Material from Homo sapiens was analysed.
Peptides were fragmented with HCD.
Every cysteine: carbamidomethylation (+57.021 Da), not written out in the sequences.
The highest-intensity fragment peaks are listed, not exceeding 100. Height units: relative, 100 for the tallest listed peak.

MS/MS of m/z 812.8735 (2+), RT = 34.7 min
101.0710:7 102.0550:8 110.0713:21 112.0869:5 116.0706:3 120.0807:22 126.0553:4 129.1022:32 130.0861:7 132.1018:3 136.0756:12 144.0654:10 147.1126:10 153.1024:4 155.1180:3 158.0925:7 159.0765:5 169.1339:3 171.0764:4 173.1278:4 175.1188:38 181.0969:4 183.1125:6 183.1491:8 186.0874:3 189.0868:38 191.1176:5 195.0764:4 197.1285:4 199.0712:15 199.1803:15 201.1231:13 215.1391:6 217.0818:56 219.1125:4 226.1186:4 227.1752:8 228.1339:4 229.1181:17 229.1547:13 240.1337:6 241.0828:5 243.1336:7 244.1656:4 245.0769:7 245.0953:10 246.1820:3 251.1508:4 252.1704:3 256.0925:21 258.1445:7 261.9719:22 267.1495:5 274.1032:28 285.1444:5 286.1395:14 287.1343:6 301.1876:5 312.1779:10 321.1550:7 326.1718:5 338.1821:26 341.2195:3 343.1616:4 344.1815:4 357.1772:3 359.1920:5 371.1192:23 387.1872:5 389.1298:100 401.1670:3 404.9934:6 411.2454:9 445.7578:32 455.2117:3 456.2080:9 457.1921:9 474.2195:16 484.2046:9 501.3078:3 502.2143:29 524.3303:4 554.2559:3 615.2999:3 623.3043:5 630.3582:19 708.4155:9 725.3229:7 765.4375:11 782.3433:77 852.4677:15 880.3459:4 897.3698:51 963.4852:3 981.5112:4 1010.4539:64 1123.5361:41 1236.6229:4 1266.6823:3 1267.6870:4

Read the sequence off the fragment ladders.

With a charge of 2+, the precursor at m/z 812.8735 amounts to 1623.732 Da as a neutral molecule.

The y ladder begins at 19.018 (water plus a proton) and is read from the C-terminus:
y1 175.1188: +156.1010 = R
y2 338.1821: +163.0633 = Y
y4 554.2559: +216.0738 = a gap that could be D + T, or E + S
y6 725.3229: +171.0670 = a gap that could be G + N
y7 782.3433: +57.0204 = G
y8 897.3698: +115.0265 = D
y9 1010.4539: +113.0841 = L/I
y10 1123.5361: +113.0822 = L/I
y11 1236.6229: +113.0868 = L/I
The gap from the last y ion to the whole peptide (MH+) is 388.12, which corresponds to an unread stretch

b ladder as read from the N-terminus, with a proton (1.007) as the base:
b2 217.0818: +216.0745 = a gap that could be D + T, or E + S
b3 274.1032: +57.0214 = G
b4 389.1298: +115.0266 = D
b5 502.2143: +113.0845 = L/I
b6 615.2999: +113.0856 = L/I

Partial sequence: <216.0745>GDLLLDG<171.0670><216.0738>YR. Each L may be isoleucine.

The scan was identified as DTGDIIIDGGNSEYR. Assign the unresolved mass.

- DT: calculated 216.075, observed 216.0745
- GN: calculated 171.064, observed 171.0670
- SE: calculated 216.075, observed 216.0738
Peptide mass: 1623.738 Da (calculated).

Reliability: firm
Fragment matches:
102.0550 → imm E
112.0869 → imm R-17
136.0756 → imm Y
158.0925 → y1-17
159.0765 → int. TG
175.1188 → y1
189.0868 → a2
199.0712 → b2-18
199.1803 → int. II-28
201.1231 → int. DI-28
217.0818 → b2
227.1752 → int. II
229.1181 → int. DI
256.0925 → b3-18
274.1032 → b3
286.1395 → int. GDI
321.1550 → y2-17
338.1821 → y2
343.1616 → int. IDGG
371.1192 → b4-18
387.1872 → int. TGDI
389.1298 → b4
474.2195 → a5
484.2046 → b5-18
502.2143 → b5
554.2559 → y4
615.2999 → b6
725.3229 → y6
782.3433 → y7
880.3459 → y8-17
897.3698 → y8
1010.4539 → y9
1123.5361 → y10
1236.6229 → y11